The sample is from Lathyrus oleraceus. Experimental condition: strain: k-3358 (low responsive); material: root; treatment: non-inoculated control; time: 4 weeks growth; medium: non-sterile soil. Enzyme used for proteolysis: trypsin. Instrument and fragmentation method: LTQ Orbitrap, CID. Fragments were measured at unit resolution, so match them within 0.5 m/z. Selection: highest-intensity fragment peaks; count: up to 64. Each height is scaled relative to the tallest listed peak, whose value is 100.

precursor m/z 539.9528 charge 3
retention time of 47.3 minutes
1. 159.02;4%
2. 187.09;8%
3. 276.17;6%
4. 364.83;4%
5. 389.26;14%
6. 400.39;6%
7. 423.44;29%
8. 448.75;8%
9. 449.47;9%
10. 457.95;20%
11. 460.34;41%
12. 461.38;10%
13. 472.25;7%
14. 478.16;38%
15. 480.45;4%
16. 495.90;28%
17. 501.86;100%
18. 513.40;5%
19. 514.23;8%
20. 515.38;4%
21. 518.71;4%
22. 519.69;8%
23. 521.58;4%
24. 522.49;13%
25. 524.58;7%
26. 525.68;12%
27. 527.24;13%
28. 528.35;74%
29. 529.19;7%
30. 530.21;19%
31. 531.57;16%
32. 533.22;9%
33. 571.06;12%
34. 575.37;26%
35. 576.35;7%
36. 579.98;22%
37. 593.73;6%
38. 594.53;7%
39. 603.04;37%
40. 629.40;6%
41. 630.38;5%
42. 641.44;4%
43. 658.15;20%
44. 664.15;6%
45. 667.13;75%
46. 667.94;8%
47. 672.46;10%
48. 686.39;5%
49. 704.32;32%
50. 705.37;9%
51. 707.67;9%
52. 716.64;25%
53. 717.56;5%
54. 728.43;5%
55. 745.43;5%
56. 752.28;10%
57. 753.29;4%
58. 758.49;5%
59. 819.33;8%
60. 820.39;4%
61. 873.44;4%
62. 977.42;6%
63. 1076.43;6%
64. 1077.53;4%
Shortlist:
* DAVKKVGTDEDALTR | 0.99
Molecular formula: C67H116N20O26
Calculated mass: 1616.8370 Da
Matched intensity: 59%
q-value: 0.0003
Protein match: Annexin (KIW84_044884, A0A9D4XMD3)
Species: Pisum sativum
Measured neutral mass: 1616.837 Da
Fragment ions: 276.17 y2 | 389.26 y3 | 460.34 y4 | 575.37 y5 | 704.32 y6 | 819.33 y7 | 977.42 y9 | 1076.43 y10 | 603.04 y11++ | 667.13 y12++ | 716.64 y13++ | 478.16 y13+++ | 752.28 y14++ | 501.86 y14+++ | 187.09 b2 | 641.44 b6 | 400.39 b8++ | 457.95 b9++ | 522.49 b10++ | 579.98 b11++ | 686.39 y6-H2O | 571.06 b11-H2O++ | 159.02 a2 | 461.38 y4 M+1 | 576.35 y5 M+1 | 705.37 y6 M+1 | 820.39 y7 M+1 | 1077.53 y10 M+1